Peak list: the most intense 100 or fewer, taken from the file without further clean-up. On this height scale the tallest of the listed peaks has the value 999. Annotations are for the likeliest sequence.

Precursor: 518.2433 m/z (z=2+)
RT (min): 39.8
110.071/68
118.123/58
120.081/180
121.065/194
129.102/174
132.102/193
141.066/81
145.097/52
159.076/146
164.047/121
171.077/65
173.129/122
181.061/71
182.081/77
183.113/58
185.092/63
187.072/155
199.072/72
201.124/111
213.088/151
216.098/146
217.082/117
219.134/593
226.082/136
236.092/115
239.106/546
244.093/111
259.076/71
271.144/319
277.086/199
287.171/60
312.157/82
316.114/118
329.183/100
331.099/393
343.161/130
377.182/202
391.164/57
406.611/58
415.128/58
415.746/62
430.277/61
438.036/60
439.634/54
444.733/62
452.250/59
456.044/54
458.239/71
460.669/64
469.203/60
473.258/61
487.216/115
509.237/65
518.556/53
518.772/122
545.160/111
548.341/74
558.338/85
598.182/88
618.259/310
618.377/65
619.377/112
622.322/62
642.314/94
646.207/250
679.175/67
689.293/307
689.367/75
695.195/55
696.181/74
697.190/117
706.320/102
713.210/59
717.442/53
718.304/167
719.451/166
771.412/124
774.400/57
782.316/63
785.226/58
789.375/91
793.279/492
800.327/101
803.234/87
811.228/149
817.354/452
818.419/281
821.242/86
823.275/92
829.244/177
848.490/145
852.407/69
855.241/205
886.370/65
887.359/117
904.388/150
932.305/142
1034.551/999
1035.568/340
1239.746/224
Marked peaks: [(132.102, "y1 +L"), (219.134, "y2 +S"), (487.216, "b4"), (618.259, "b5 +M"), (689.293, "b6 +A"), (817.354, "b7 +Q"), (904.388, "b8 +S"), (201.124, "y2-H2O"), (329.183, "y3-H2O"), (469.203, "b4-H2O"), (800.327, "b7-NH3"), (886.370, "b8-H2O"), (887.359, "b8-NH3"), (509.237, "precursor-H2O 2+")]
Possible identities:
* KENDMAQSL, 99%
Mods: none
Chemical formula: C41H70N12O17S
Calculated mass: 1034.4703 Da
Taxon: Homo sapiens
Order not shown by the fragments: K1-D4

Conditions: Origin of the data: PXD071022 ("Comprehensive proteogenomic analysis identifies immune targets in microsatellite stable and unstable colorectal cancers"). The sample material stems from Homo sapiens. Recorded for this sample: material: primary tumor tissue (large intestine); clinical group: colorectal adenocarcinoma; extract: HLA class I peptides (W6/32 immunoprecipitation). Protease digestion: not performed. What were the spectra measured on? Orbitrap Ascend.